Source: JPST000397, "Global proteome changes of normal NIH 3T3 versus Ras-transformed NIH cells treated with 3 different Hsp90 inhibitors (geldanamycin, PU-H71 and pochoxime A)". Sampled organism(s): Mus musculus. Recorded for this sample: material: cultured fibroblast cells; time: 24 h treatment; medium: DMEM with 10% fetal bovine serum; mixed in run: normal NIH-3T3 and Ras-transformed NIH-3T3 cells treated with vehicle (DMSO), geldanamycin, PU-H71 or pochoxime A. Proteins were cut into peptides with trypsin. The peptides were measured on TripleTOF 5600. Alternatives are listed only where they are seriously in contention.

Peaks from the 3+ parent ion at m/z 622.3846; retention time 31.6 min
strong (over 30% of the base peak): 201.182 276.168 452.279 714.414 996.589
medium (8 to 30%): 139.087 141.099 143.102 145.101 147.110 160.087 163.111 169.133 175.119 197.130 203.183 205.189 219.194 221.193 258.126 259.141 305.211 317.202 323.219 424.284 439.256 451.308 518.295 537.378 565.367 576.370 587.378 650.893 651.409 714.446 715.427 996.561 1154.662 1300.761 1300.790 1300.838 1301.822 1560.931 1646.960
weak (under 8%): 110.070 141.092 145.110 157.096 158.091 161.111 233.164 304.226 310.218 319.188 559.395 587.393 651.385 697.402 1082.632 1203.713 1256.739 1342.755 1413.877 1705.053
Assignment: (itraq8)-FIPGK(itraq8)PVLETR, secure, 99%
Chemical formula: C73[13C]14H145N21[15N]2O21
Explained intensity: 43%
Bonds covered: 7 of 10
Organism: Mus musculus
Measured neutral mass: 1864.132 Da
Fragment assignments:
y1 175.119
y2 276.168
y4 518.295
y6 714.414
y8 1203.713
y9 1300.790
y9²⁺ 650.893
y10 1413.877
b1 452.279
b2 565.367
b5²⁺ 576.370
y1-NH3 158.091
y2-NH3 259.141
a1 424.284
a2 537.378
int(PVLE) 439.256
int(PGK(itraq8)) 587.378
cleaved tag 305.211